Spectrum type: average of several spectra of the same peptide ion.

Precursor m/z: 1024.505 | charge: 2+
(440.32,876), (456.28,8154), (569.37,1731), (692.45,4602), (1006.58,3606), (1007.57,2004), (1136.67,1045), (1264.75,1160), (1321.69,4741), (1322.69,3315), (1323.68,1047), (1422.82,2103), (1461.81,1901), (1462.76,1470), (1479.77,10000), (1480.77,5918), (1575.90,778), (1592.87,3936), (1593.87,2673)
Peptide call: NVEIIGTGEEGSAVISETDK (prob. 90%)
PTMs: none
Elemental formula: C85H142N22O36
Calculated monoisotopic mass: 2046.9957 Da
Share of listed intensity explained: 93%
Order taken from the database: N1-I4, G11-V14, I15-K20
Matched peaks: 1479.77 [y15] | 456.28 [b4] | 1480.77 [y15 isotope] | 1321.69 [y13] | 692.45 [y6] | 1592.87 [y16] | 1006.58 [y10] | 1322.69 [y13 isotope] | 1593.87 [y16 isotope] | 1422.82 [y14] | 1007.57 [y10 isotope] | 1461.81 [y15-H2O] | 569.37 [b5] | 1264.75 [y12] | 1575.90 [y16-NH3]

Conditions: Organism: Zea mays. Which fragmentation method? HCD. Low-resolution MS/MS; allow 0.5 m/z on fragment masses.